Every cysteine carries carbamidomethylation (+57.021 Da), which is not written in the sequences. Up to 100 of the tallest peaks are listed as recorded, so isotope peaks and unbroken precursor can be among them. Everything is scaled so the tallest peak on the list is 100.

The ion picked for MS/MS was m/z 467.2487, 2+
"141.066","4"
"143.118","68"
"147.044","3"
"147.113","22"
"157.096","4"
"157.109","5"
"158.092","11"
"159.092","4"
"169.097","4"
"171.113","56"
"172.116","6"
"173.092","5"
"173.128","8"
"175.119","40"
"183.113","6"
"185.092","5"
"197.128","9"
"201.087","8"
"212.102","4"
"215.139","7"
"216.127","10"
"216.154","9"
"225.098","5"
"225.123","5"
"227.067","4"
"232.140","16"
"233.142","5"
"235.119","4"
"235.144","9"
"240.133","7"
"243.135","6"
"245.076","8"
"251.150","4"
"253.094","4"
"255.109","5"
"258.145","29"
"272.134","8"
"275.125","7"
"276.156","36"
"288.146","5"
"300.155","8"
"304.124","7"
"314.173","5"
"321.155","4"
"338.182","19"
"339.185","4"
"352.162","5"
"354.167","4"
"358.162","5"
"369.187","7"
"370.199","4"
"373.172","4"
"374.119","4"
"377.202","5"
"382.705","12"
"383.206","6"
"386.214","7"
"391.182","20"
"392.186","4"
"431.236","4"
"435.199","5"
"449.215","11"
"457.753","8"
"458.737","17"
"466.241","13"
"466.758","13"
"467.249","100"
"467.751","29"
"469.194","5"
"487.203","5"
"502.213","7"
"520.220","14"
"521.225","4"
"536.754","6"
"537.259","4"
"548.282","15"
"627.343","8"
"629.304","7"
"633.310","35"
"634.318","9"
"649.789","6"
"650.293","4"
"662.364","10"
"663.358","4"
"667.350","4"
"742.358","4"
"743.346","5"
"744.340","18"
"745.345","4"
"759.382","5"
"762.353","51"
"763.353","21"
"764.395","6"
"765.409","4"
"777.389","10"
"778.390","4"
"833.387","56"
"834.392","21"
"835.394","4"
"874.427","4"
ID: RDYIPNR (prob. 0.99)
PTMs: none; Calculated monoisotopic mass: 932.4828 Da; Cleavages seen: 5 of 6; Protein match: YLP motif-containing protein 1 (YLPM1, E1BGC5); Location: 1386-1392; Organism: Bos taurus; Precursor neutral mass: 932.483 Da
Peak assignments: 157.109 (y1-H2O) | 158.092 (y1-NH3) | 175.119 (y1) | 255.109 (b2-NH3) | 272.134 (b2) | 369.187 (y3-NH3) | 386.214 (y3) | 435.199 (b3) | 458.737 (p-NH3²⁺) | 467.249 (p²⁺) | 467.751 (p²⁺+i) | 548.282 (b4) | 662.364 (y5) | 742.358 (b6-NH3) | 759.382 (b6) | 777.389 (y6) | 778.390 (y6+i)
Probable co-eluting peptide: VAELEDEK [z=2] - 147.113 (y1) | 171.113 (b2) | 276.156 (y2) | 300.155 (b3) | 391.182 (y3) | 633.310 (y5) | 762.353 (y6) | 833.387 (y7)

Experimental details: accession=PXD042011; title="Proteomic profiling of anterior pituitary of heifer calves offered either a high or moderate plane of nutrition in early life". The sample analysed here came from Bos taurus. Conditions of this sample: material: anterior pituitary; time: 21 weeks of age. Digestion: trypsin. Instrument used: Q Exactive HF. Fragmentation used: HCD.